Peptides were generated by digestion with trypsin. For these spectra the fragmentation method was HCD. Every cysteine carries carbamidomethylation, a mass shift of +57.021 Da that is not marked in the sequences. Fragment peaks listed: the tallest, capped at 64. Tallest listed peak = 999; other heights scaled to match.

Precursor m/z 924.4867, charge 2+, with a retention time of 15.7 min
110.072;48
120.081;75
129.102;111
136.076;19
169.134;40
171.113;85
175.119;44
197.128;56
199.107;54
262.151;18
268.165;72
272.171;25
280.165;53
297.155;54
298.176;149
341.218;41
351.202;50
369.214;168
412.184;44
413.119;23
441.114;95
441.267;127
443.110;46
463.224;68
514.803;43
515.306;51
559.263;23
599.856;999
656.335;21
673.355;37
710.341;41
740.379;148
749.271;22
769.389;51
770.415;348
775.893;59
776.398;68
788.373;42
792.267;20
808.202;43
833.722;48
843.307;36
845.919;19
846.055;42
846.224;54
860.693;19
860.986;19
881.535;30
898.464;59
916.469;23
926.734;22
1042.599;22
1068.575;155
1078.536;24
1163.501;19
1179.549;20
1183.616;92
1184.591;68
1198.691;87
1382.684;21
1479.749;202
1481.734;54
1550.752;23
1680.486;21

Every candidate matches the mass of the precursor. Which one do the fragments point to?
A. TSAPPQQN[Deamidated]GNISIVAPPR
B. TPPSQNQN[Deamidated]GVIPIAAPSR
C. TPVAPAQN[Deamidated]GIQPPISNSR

C. b and y ion matches: 4 for A, 3 for B and 17 for C.

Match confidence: almost certain, 99%
Annotation:
y7	770.415
y14	1479.749
b4	369.214
y10	1068.575
b3	298.176
y14^2	740.379
y11	1183.616
a2	171.113
internal PVA	268.165
y15^2 isotope	776.398
y4	463.224
y8	898.464
y15^2	775.893
internal PAQ	297.155
b2	199.107
b3-H2O	280.165
b4-H2O	351.202
y1	175.119
internal PAQN[Deamidated]	412.184
a4	341.218
y6	673.355
b11	1078.536
y12^2	656.335
y13	1382.684
y2	262.151